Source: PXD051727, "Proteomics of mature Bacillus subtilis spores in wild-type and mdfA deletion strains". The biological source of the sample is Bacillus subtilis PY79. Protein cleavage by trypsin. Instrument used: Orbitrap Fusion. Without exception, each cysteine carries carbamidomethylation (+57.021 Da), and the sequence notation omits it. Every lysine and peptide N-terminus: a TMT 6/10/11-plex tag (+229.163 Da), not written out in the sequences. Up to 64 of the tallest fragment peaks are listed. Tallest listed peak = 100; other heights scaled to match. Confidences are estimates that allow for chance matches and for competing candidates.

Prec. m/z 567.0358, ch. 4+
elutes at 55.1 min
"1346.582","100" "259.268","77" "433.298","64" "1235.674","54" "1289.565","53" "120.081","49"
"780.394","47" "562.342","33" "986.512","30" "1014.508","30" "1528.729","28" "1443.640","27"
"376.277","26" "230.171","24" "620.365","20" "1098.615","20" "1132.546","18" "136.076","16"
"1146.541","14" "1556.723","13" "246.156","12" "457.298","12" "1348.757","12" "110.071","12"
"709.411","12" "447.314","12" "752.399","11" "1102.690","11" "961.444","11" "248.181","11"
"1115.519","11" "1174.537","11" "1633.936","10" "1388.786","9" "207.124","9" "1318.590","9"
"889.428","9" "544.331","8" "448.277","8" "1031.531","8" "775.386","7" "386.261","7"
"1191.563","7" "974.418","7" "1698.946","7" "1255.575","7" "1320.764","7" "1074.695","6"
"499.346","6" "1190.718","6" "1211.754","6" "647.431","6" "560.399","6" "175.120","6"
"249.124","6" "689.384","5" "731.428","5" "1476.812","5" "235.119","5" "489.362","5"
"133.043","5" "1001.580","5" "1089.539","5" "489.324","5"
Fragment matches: 376.277 y1 +K | 433.298 y2 +G | 562.342 y3 +E | 709.411 y4 +F | 386.261 b2 +GV | 457.298 b3 +A | 620.365 b4 +Y | 780.394 b5 +C | 1014.508 b7 +PH | 1174.537 b8 +C | 1289.565 b9 +D | 1346.582 b10 +G | 1443.640 b11 +P | 1556.723 b12 +L | 544.331 y3-H2O | 752.399 a5 | 986.512 a7 | 1146.541 a8 | 1318.590 a10 | 1528.729 a12 | 207.124 int. PH-CO | 235.119 int. PH | 110.071 immonium H | 120.081 immonium F | 133.043 immonium C(cam) | 136.076 immonium Y | 230.171 whole tag
Peptide call: GVAYCPHCDGPLFEGK
Estimated confidence: high, 99%
Could also be: none
Modified residues: only the fixed ones; Monoisotopic mass: 2264.1124 Da; Share of listed intensity explained: 62%; Backbone bonds with an ion: 13 of 15; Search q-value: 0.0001; Protein match: NADH dehydrogenase (ahpF, P42974); Measured neutral mass: 2264.114 Da; Order not shown by the fragments: G1-V2, P6-H7